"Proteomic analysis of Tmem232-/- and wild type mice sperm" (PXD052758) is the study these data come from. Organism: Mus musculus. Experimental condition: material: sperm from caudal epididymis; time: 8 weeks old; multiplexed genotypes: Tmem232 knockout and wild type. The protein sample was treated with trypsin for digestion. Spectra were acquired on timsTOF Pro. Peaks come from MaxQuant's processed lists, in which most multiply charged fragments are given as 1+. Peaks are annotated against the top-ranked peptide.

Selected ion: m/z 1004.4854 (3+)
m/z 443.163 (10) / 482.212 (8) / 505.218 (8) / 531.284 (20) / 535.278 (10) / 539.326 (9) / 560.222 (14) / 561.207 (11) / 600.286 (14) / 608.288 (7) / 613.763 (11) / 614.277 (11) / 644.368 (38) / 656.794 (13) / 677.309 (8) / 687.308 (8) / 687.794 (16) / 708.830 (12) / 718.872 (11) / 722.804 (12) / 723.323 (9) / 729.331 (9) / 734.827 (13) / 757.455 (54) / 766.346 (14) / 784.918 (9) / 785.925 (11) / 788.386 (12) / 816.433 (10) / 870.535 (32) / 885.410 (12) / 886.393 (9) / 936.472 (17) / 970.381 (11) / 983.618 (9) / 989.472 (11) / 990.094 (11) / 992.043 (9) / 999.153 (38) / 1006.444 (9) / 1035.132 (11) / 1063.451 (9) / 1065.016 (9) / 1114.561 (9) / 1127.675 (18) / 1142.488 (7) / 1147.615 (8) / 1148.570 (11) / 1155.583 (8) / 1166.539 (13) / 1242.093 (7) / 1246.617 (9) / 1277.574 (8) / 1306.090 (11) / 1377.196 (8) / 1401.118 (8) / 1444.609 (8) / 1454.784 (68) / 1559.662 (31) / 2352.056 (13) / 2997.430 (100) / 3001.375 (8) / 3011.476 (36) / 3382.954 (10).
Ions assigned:
y4: 531.284
y5: 644.368
b13^2: 722.804
y6: 757.455
y7: 870.535
b8: 885.410
y8: 983.618
y10: 1127.675
y23-NH3^2: 1246.617
b13: 1444.609
Potential peptides:
1) KDC[Carbamidomethyl]VGPEVEQAC[Carbamidomethyl]ANPDNGSIILLENLR (prob. 0.90)
Chemical formula: C125H207N37O45S2
Theoretical neutral mass: 3010.4488 Da
Precursor mass error: -4.8 ppm
Intensity explained: 21%
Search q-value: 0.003
From protein: Phosphoglycerate kinase 2 (Pgk2, P09041)
Residues: 97-123
Organism: Mus musculus
Measured neutral mass: 3010.434 Da
Peptide ends: one end was not made by the enzyme
Order not fixed by the main ion series: K1-V8, E9-A13, N14-N17, G18-S19, E24-R27